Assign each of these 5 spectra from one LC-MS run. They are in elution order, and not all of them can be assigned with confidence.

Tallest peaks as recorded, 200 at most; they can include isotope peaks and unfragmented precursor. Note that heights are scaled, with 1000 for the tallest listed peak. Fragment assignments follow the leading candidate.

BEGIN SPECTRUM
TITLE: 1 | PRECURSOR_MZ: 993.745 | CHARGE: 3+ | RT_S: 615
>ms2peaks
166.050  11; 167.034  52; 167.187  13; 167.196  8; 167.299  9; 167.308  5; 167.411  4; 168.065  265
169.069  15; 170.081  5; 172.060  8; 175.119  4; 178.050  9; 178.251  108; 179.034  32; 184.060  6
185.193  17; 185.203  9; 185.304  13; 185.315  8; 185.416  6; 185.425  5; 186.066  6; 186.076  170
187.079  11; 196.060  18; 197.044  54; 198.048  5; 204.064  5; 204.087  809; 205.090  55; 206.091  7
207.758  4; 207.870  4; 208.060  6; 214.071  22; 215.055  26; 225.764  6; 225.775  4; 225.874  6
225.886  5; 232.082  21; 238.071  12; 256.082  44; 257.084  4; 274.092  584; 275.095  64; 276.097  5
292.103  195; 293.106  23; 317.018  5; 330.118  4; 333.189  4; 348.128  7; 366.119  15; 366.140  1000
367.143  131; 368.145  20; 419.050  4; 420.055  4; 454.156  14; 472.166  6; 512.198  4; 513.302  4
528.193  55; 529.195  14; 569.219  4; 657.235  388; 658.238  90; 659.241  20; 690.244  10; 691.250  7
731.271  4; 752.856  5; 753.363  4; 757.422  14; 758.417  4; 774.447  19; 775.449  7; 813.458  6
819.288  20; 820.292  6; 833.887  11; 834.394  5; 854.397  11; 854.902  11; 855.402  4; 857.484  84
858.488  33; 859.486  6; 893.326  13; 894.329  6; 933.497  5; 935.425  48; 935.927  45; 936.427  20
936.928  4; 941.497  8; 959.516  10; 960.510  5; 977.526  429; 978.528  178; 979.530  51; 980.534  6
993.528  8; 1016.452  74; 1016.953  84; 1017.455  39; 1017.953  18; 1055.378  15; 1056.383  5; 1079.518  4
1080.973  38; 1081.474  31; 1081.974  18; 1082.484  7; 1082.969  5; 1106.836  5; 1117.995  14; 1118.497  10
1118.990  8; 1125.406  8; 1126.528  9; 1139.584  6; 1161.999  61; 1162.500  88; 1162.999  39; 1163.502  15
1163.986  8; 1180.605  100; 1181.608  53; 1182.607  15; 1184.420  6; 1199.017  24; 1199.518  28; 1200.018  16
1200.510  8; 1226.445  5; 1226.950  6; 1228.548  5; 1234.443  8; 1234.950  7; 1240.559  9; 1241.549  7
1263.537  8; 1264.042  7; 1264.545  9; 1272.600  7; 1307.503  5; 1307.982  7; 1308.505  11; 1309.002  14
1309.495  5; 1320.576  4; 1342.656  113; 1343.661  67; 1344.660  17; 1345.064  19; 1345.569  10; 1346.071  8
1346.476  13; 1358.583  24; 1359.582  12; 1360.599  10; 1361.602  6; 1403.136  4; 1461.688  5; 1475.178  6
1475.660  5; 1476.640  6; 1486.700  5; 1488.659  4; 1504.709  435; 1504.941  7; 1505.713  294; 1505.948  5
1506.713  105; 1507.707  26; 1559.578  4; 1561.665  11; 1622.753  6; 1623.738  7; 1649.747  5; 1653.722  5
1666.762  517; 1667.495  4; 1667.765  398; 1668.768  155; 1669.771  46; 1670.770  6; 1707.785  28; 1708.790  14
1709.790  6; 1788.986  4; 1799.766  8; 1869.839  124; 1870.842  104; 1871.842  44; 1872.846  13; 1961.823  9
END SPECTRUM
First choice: none found
Observed mass: 2978.213 Da

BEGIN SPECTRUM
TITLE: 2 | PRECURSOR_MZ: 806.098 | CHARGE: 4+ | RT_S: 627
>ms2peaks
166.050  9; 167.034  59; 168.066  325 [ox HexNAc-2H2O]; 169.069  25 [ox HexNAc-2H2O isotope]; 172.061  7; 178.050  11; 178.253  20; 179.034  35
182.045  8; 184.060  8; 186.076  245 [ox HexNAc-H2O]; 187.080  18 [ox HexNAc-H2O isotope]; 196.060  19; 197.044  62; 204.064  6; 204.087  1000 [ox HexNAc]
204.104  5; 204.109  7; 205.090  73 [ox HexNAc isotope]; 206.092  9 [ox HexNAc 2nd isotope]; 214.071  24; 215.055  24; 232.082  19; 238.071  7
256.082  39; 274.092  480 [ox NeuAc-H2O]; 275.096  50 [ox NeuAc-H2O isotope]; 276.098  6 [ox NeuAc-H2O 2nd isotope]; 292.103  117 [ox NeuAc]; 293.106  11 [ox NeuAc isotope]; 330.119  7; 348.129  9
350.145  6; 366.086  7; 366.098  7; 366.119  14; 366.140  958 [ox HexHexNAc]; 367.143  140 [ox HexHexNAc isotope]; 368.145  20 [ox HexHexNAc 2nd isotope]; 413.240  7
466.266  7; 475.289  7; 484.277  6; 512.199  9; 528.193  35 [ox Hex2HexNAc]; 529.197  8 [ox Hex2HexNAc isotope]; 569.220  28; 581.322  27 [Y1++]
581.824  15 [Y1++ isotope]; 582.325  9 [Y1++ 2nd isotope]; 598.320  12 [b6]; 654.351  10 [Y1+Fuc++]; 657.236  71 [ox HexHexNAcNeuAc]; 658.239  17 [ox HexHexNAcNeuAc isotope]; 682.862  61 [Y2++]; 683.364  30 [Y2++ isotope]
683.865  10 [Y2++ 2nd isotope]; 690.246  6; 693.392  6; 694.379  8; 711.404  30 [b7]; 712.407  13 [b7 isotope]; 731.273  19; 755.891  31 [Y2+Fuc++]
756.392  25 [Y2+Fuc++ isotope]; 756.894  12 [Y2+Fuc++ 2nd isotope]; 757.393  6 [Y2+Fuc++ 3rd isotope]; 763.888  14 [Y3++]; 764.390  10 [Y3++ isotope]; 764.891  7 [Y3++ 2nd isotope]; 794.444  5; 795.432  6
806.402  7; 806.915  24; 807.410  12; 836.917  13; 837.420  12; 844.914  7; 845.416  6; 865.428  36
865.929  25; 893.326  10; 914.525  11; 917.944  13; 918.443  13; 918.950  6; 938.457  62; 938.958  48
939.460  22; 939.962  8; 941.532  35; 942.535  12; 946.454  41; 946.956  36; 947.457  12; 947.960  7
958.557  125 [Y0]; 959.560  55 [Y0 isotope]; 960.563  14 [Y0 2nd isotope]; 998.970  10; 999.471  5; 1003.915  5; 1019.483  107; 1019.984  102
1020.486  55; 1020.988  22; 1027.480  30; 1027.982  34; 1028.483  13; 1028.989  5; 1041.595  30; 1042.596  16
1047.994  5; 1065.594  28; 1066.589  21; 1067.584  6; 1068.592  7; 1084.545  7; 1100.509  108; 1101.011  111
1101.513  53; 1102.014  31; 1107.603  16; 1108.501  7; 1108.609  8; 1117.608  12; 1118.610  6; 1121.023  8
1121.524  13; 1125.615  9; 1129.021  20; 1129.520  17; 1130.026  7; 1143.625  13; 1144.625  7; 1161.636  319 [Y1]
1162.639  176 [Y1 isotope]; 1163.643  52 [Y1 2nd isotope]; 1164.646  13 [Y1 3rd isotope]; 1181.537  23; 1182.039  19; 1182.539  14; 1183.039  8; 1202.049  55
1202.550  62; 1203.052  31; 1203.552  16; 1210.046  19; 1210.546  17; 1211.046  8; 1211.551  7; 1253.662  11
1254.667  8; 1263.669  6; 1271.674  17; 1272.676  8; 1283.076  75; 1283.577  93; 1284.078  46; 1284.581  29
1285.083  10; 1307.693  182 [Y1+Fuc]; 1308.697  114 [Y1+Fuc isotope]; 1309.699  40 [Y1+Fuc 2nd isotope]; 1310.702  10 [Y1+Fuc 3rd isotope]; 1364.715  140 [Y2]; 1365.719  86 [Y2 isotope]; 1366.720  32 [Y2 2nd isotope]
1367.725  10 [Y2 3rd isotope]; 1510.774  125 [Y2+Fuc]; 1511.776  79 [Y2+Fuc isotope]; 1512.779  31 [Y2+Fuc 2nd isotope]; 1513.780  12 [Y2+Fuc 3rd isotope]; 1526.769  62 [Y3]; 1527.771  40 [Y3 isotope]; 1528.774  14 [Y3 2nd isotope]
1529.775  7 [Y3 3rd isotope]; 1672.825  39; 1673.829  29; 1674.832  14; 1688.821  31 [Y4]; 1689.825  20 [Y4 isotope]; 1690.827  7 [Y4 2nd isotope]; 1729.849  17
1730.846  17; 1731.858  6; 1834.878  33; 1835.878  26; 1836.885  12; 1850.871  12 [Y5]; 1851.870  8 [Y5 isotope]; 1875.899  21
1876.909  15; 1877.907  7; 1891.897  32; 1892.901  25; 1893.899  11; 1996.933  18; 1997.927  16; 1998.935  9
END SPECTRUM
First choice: TPLTAN[Glycan:HexNAc5Hex5Fuc1NeuAc1]ITK (prob. 0.90)
Modified residues: an N-glycan of composition HexNAc5Hex5Fuc1NeuAc1 on N6
Formula: C129H217N17O76
Calculated monoisotopic mass: 3220.3638 Da
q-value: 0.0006
Observed mass: 3220.363 Da
Order taken from the database: T1-N6, T8-K9

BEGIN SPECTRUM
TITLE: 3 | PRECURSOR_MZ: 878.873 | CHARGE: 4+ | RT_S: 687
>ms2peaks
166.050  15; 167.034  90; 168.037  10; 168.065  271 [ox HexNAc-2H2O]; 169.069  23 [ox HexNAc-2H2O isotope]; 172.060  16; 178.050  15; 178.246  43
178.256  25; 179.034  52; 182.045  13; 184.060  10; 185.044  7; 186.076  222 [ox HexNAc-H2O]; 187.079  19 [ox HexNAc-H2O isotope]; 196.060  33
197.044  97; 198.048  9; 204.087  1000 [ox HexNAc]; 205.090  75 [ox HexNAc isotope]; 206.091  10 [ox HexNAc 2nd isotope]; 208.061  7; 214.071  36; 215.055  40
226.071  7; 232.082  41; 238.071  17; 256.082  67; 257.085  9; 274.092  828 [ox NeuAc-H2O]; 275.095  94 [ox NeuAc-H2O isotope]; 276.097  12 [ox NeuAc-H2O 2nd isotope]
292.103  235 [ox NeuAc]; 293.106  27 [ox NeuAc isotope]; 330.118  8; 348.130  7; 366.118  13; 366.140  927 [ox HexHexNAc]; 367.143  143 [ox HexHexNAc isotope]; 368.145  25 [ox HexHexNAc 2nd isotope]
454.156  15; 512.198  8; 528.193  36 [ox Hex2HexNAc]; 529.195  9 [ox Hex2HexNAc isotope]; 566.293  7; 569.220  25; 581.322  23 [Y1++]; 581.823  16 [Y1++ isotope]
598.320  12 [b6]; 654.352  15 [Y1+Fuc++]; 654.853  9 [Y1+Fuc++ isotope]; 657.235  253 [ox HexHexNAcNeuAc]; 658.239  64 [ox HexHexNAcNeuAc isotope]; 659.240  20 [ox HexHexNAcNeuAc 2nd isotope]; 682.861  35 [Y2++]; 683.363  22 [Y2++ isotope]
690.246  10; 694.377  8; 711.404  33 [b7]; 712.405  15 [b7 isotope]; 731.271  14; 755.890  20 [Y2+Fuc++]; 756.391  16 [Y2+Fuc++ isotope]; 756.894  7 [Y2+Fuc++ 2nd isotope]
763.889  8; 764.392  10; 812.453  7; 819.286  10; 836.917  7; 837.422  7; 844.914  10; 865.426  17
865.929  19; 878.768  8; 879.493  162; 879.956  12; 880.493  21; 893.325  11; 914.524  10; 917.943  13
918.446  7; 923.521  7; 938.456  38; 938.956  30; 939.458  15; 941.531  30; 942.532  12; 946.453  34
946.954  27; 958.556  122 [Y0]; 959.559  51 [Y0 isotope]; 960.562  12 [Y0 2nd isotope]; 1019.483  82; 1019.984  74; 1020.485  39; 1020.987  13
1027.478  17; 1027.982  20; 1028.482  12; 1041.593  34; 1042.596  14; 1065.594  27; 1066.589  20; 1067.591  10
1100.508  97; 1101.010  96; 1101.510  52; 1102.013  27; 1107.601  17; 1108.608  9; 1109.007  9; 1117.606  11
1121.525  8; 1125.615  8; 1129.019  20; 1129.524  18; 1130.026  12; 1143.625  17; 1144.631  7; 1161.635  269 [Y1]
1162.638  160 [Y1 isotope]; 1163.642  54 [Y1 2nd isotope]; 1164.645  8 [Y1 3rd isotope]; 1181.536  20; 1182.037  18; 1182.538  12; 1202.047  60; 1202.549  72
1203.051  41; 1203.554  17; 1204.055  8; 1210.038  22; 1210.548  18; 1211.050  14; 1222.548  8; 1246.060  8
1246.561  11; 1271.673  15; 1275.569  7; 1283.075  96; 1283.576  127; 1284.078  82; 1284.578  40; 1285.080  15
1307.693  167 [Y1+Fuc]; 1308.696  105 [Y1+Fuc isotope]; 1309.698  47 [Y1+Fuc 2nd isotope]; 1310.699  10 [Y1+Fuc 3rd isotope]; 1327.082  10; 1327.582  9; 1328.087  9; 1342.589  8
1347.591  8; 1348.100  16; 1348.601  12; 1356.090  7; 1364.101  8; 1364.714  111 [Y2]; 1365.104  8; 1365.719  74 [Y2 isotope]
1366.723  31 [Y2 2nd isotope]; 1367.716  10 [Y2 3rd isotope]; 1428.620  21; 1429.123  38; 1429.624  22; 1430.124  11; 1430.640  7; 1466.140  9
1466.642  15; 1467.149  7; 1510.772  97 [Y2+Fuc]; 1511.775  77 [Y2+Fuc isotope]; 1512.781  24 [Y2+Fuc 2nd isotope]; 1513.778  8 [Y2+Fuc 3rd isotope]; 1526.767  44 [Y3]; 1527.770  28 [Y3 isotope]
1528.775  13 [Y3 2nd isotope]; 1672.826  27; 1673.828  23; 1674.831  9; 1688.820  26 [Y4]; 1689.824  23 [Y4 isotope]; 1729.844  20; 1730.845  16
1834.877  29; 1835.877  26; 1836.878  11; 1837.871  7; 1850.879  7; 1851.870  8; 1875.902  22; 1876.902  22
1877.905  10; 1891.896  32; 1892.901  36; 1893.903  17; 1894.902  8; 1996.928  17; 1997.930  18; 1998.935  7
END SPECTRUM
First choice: TPLTAN[Glycan:HexNAc5Hex5Fuc1NeuAc2]ITK (prob. 0.90)
Modified residues: an N-glycan of composition HexNAc5Hex5Fuc1NeuAc2 on N6
Formula: C140H234N18O84
Calculated monoisotopic mass: 3511.4592 Da
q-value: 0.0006
Observed mass: 3511.463 Da
Order taken from the database: T1-N6, T8-K9

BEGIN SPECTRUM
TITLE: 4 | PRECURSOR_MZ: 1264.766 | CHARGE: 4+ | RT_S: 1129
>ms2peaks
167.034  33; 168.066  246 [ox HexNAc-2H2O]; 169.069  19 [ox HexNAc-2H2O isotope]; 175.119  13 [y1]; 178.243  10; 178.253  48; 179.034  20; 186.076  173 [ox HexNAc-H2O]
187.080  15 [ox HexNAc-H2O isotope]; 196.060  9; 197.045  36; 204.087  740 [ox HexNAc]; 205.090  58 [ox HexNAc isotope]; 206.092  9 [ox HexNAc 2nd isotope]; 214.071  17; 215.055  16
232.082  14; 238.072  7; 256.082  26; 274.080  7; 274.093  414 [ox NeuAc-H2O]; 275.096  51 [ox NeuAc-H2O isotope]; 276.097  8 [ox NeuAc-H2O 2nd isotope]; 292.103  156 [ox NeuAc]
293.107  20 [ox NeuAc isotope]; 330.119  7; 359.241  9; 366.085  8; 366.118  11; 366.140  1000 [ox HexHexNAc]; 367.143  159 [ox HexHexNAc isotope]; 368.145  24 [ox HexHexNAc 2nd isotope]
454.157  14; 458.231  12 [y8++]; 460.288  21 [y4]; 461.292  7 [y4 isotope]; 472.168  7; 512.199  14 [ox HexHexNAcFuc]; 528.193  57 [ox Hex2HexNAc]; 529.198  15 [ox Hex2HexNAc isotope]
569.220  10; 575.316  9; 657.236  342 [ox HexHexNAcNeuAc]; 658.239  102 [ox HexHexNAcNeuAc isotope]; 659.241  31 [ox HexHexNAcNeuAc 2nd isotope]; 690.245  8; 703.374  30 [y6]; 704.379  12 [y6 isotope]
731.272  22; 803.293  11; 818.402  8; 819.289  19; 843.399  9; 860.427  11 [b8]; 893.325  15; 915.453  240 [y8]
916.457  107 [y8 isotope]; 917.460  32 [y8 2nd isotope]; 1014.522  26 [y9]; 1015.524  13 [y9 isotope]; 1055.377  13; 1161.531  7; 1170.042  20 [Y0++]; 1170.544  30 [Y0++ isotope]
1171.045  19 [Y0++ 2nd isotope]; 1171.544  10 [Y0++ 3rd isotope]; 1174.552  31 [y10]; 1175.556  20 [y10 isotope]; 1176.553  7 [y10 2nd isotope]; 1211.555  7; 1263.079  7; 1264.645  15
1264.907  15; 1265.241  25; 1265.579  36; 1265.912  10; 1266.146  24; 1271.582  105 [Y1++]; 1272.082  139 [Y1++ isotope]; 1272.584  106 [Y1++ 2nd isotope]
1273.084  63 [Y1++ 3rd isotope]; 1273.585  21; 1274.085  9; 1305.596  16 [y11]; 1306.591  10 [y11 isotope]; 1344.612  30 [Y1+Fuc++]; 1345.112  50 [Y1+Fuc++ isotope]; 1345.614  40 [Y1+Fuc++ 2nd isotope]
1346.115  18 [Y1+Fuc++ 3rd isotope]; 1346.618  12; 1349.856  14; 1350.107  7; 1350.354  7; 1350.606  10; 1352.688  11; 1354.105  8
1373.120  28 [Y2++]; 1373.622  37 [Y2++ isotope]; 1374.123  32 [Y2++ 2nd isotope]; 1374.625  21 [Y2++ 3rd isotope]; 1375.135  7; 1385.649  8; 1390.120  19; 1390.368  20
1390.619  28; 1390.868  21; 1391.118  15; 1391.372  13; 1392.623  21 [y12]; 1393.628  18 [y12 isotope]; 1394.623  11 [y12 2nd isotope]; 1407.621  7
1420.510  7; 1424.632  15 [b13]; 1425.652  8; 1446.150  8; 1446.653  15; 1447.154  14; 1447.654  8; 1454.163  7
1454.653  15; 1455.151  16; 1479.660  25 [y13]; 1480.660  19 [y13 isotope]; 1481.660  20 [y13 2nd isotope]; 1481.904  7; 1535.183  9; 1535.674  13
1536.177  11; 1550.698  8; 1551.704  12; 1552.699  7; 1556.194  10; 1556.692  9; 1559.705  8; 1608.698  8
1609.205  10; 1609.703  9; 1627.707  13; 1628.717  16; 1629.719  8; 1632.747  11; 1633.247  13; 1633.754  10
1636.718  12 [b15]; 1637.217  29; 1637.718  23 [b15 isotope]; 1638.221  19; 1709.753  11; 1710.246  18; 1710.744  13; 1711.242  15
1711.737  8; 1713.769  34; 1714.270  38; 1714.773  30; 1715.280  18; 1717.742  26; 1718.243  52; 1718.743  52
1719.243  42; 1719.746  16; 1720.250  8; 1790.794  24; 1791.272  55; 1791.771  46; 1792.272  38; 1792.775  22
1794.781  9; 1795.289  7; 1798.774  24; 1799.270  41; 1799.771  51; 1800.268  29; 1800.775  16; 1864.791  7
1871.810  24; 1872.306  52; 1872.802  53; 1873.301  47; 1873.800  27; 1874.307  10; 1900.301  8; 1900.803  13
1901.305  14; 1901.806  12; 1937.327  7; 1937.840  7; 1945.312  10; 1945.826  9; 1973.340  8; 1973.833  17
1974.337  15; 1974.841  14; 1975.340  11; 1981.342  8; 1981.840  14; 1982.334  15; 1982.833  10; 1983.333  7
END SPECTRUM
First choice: GLTFQQN[Glycan:HexNAc5Hex6Fuc1NeuAc2]ASSMC[Carbamidomethyl]VPDQDTAIR via the M+1 peak (prob. 0.90)
Modified residues: an N-glycan of composition HexNAc5Hex6Fuc1NeuAc2 on N7 and carbamidomethylation on C12
Formula: C200H324N36O110S2
Calculated monoisotopic mass: 5054.0307 Da
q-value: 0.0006
Observed mass: 5055.035 Da (M+1 peak)
Order taken from the database: G1-A8, P14-D15, Q16-D17, T18-I20

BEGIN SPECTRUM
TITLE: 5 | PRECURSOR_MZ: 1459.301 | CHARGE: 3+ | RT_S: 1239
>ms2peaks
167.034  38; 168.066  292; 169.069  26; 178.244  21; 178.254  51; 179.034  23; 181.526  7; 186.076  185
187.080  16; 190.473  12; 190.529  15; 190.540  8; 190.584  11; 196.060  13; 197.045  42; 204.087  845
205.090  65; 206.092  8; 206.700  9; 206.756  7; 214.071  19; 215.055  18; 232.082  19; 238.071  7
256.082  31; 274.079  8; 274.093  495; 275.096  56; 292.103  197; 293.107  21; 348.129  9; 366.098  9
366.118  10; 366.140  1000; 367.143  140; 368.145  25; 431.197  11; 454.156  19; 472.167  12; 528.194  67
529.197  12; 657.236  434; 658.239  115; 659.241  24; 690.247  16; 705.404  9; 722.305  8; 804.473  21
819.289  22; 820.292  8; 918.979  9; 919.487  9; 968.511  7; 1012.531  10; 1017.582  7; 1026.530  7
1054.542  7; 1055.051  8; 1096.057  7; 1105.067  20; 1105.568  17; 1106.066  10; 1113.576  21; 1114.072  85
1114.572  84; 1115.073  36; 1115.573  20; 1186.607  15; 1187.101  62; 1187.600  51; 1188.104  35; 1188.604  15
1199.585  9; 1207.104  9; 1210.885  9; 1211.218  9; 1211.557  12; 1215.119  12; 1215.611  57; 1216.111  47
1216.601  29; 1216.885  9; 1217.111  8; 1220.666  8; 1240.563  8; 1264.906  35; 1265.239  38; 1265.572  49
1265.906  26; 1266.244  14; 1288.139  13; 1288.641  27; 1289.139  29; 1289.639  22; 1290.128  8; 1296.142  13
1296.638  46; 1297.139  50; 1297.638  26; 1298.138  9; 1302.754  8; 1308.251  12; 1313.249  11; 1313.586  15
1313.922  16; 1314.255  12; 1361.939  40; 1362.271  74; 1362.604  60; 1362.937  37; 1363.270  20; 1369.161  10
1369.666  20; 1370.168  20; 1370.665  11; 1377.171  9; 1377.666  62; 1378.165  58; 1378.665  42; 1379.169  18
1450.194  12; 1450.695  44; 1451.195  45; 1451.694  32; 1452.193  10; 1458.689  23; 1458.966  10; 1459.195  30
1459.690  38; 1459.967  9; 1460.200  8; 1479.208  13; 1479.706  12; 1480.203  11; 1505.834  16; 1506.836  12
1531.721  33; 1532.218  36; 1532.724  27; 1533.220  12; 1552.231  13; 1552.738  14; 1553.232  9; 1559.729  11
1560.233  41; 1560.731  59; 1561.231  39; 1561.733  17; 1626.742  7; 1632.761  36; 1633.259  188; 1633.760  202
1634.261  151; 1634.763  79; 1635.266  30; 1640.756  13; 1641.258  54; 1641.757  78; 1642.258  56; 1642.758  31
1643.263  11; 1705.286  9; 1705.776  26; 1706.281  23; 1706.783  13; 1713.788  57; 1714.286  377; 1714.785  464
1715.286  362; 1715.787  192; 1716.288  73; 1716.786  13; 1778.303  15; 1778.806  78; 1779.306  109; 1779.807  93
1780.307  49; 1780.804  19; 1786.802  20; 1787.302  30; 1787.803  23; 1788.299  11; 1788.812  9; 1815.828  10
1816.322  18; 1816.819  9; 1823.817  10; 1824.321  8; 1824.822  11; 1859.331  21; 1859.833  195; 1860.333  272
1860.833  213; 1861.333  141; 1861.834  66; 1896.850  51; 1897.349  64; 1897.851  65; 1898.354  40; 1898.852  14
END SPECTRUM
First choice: unidentified
Observed mass: 4374.881 Da

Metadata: The sample material stems from Homo sapiens. The digest was prepared with trypsin. The measurements used Orbitrap Fusion Lumos as the mass spectrometer and HCD for fragmentation.